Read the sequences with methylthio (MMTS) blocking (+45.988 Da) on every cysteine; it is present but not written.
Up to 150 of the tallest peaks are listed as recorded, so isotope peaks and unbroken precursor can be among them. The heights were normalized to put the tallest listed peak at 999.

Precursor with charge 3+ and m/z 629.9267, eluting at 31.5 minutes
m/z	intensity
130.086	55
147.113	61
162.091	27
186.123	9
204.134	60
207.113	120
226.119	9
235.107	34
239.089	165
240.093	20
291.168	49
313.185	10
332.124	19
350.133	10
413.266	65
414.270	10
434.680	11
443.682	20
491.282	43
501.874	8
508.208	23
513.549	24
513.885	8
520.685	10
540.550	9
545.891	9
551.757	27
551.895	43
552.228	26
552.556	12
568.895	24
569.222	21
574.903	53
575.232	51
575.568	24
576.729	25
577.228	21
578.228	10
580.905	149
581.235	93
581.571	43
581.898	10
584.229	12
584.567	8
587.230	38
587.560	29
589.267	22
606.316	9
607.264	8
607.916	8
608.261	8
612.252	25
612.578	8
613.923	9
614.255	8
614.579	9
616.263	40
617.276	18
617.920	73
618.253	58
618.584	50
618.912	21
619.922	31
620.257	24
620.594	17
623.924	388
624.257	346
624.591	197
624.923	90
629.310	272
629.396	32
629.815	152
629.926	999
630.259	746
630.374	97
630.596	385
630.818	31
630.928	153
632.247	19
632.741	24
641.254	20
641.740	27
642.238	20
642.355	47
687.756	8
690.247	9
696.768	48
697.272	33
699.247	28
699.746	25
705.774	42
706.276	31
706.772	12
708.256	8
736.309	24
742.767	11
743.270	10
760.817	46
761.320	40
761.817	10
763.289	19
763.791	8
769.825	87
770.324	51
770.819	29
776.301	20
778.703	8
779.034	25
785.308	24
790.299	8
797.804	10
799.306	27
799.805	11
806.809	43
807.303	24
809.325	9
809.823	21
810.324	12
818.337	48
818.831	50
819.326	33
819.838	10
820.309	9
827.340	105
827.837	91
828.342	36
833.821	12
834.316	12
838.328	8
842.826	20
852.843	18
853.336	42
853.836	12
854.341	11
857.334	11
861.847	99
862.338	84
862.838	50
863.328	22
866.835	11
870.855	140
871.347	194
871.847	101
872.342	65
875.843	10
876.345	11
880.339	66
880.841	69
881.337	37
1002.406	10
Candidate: FSDKEEHEQNDSISGK with a calcium ion in place of two protons (+37.947 Da); the site is not settled (prob. 90%)
Precursor neutral mass: 1886.758 Da
Ion assignments: y1-NH3 = 130.086, y1 = 147.113, y2-H2O = 186.123, y2 = 204.134, a2 = 207.113, b2 = 235.107, y3 = 291.168, b3-H2O = 332.124, b3 = 350.133, y5 = 491.282, y9++ = 508.208, y13+++ = 513.549, y13+++ isotope = 513.885, b8++ = 520.685, y14+++ = 551.895, y14+++ isotope = 552.228, y10++ = 576.729, y10++ isotope = 577.228, y15+++ = 580.905, y15+++ isotope = 581.235, y15+++ 2nd isotope = 581.571, b5-H2O = 589.267, y6 = 606.316, b5 = 607.264, precursor-H2O+++ = 623.924, precursor-H2O+++ isotope = 624.257, precursor-H2O+++ 2nd isotope = 624.591, precursor-H2O+++ 3rd isotope = 624.923, precursor+++ = 629.926, precursor+++ isotope = 630.259, precursor+++ 2nd isotope = 630.596, precursor+++ 3rd isotope = 630.928, y11-H2O++ = 632.247, b10-H2O++ = 632.741, y11++ = 641.254, b10++ = 641.740, b10++ isotope = 642.238, b11-H2O++ = 690.247, y12-H2O++ = 696.768, y12-H2O++ isotope = 697.272, b11++ = 699.247, b11++ isotope = 699.746, y12++ = 705.774, y12++ isotope = 706.276, y12++ 2nd isotope = 706.772, b6 = 736.309, b12++ = 742.767, b12++ isotope = 743.270, y13-H2O++ = 760.817, y13-H2O++ isotope = 761.320, y13-H2O++ 2nd isotope = 761.817, y13++ = 769.825, y13++ isotope = 770.324, y13++ 2nd isotope = 770.819, b13-H2O++ = 790.299, b13++ = 799.306, b13++ isotope = 799.805, y14-H2O++ = 818.337, y14++ = 827.340, y14++ isotope = 827.837, y14++ 2nd isotope = 828.342, b14-H2O++ = 833.821, b14-H2O++ isotope = 834.316, b14++ = 842.826, y15-H2O++ = 861.847, b15-H2O++ = 862.338, b15-H2O++ isotope = 862.838, y15++ = 870.855, b15++ = 871.347, b15++ isotope = 871.847, b15++ 2nd isotope = 872.342

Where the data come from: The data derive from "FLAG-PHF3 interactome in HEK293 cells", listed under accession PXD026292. The origin of the sample is Homo sapiens. The sample: strain: HEK293T; material: cells (anti-FLAG immunoprecipitate); time: 48 h after transfection. Proteins were proteolysed with trypsin. Fragmentation by HCD; spectra measured on Q Exactive.